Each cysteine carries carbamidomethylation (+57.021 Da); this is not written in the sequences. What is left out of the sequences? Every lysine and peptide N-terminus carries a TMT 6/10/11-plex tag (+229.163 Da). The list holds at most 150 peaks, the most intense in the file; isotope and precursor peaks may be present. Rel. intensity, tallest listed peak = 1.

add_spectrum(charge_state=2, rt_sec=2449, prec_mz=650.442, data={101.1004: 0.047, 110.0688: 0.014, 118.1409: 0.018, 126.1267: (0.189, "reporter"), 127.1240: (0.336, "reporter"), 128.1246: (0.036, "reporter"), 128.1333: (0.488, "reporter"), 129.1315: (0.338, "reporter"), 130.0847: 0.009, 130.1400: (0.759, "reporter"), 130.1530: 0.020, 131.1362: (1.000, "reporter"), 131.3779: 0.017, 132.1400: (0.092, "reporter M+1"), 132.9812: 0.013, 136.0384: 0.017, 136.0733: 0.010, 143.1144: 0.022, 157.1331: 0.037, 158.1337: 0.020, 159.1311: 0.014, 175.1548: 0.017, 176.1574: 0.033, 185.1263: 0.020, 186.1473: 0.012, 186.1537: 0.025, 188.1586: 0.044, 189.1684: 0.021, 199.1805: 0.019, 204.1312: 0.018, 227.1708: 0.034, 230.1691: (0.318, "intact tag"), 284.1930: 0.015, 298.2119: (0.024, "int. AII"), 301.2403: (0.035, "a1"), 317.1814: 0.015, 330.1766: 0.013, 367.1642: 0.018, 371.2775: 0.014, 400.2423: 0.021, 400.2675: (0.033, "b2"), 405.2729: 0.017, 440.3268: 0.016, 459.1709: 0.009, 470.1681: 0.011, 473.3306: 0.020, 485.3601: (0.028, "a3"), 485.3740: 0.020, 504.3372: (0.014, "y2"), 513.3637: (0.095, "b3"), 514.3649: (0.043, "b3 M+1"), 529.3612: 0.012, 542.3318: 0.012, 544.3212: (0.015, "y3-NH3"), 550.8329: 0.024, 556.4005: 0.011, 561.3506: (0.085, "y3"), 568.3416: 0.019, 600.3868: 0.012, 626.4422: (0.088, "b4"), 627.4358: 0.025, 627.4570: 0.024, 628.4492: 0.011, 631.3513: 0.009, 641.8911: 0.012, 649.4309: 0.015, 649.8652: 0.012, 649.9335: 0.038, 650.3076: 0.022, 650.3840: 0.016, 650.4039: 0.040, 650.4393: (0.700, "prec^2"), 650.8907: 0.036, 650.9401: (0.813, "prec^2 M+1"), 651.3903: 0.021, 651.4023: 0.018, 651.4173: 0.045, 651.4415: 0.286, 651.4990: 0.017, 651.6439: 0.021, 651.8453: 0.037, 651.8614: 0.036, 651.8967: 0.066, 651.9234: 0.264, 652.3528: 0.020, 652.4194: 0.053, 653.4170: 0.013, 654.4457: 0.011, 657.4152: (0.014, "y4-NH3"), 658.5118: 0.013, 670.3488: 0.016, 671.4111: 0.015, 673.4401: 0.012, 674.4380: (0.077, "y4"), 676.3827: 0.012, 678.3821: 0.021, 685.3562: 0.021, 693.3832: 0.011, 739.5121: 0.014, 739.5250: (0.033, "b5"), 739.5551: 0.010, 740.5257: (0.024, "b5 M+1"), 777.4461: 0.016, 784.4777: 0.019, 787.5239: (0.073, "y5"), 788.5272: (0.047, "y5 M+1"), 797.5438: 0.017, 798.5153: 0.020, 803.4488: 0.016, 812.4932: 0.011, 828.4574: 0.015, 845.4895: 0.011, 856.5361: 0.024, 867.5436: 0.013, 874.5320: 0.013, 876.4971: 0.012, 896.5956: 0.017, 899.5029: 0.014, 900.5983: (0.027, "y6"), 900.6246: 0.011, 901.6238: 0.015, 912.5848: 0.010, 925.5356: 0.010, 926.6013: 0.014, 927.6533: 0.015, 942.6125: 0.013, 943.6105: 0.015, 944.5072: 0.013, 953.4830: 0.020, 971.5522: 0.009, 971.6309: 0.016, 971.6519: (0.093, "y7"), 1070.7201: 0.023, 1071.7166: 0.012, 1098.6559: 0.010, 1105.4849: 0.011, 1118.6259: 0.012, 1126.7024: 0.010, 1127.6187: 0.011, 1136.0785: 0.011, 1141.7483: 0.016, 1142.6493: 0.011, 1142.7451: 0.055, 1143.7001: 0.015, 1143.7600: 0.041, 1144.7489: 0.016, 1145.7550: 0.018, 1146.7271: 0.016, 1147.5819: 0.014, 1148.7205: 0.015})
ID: VAIIIGQK (very strong, 99%)
Chemical formula: C55[13C]8H112N12[15N]2O14 | Monoisotopic mass: 1298.8692 Da | Cleavages seen: 6 of 7 | From protein: Small ribosomal subunit protein uS2c (rps2, A0A2K9YRY2) | Peptide ends: one end was not made by the enzyme

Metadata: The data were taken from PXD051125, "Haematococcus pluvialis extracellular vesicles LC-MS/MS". Sample conditions: organism: Haematococcus pluvialis; material: extracellular vesicles from culture medium; treatment: high light (350 µmol/m2/s) and sodium acetate (45 mM) stress; extract: exosome protein extraction kit, tryptic peptides; method: TMT labelling, HPLC fractionation, LC-MS/MS. Digest: trypsin.